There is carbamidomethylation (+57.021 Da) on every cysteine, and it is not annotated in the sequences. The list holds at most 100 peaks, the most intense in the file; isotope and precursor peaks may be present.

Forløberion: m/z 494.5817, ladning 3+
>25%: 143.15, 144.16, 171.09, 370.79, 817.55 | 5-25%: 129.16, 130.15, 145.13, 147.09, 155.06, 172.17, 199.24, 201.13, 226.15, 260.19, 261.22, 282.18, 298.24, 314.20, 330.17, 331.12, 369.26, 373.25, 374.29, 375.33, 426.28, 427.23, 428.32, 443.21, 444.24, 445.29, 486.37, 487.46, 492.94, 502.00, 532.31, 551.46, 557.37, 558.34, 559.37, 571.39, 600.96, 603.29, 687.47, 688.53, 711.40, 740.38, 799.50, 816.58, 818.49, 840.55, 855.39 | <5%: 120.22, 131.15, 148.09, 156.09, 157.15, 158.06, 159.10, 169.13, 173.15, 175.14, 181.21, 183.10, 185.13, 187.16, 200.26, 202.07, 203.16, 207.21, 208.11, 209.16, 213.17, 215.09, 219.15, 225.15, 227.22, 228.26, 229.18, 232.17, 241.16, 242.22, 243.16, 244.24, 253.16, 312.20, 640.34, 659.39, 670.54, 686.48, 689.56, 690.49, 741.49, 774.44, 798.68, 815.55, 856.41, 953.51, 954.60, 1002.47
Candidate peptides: {"[Gln->pyro-Glu]-QAVVVFDHAYHGR": "99%"}
Modified residues: cyclisation to pyroglutamate on the N-terminus
Monoisotopic mass: 1480.7211 Da
Mass error: +1.4 ppm
Bonds covered: 11 of 12
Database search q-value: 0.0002
From protein: 4-aminobutyrate aminotransferase (gabT, I7FWM6)
Location: 151-163
Species: Mycolicibacterium smegmatis
Observed mass: 1480.723 Da
Residues the ladder does not order: Q1-A2
Peaks accounted for: 120.22 (imm(F)) | 155.06 (a2) | 175.14 (y1) | 183.10 (b2) | 232.17 (y2) | 282.18 (b3) | 369.26 (y3) | 370.79 (y6 2+) | 428.32 (y7 2+) | 502.00 (y8 2+) | 532.31 (y4) | 551.46 (y9 2+) | 557.37 (b10 2+) | 603.29 (y5) | 740.38 (y6) | 741.49 (y6 M+1) | 855.39 (y7) | 856.41 (y7 M+1) | 1002.47 (y8)

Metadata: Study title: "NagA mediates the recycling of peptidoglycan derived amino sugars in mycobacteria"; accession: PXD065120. Taxon: Mycolicibacterium smegmatis. Experimental condition: material: whole cells; medium: Middlebrook 7H9; time: mid-exponential phase (OD600 0.8); genotype: wild type. Protein digestion was performed with trypsin. Spectra were acquired on Orbitrap Fusion. Fragment masses are of low resolution, good to about 0.5 m/z.